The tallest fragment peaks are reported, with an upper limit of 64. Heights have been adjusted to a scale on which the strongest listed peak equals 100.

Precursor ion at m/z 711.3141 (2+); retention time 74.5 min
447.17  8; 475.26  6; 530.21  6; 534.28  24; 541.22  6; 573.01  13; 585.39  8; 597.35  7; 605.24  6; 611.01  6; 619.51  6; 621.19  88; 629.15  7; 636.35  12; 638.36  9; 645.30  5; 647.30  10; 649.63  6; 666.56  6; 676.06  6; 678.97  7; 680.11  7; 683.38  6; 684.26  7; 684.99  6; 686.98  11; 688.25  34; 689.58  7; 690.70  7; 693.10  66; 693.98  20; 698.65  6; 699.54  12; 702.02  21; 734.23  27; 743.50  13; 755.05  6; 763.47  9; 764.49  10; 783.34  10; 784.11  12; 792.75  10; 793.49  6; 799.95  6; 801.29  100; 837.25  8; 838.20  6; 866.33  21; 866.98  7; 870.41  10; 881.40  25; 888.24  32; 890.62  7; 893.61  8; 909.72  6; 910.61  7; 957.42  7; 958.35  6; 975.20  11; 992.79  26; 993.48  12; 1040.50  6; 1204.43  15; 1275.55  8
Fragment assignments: 447.17 [y4] | 534.28 [y5] | 541.22 [b4] | 621.19 [y6] | 688.25 [b5] | 702.02 [precursor-H2O²⁺] | 734.23 [y7] | 783.34 [b6-H2O] | 801.29 [b6] | 870.41 [b7-H2O] | 881.40 [y8] | 888.24 [b7] | 957.42 [b8-H2O] | 975.20 [b8] | 1204.43 [b10] | 1275.55 [b11]
Peptide candidates:
1. YDDFFLSSTQAQ | firm
Modifications: none
Chemical formula: C64H88N14O23
Calculated mass: 1420.6147 Da
Mass error: -0.7 ppm
Cleavage: one end was not made by the enzyme
Residues whose order the peaks leave open: Y1-F4, T9-Q10

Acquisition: Enzyme used for proteolysis: trypsin. How were the spectra acquired? On LTQ Orbitrap Velos, using CID. The fragment scans are low resolution (about ±0.5 m/z).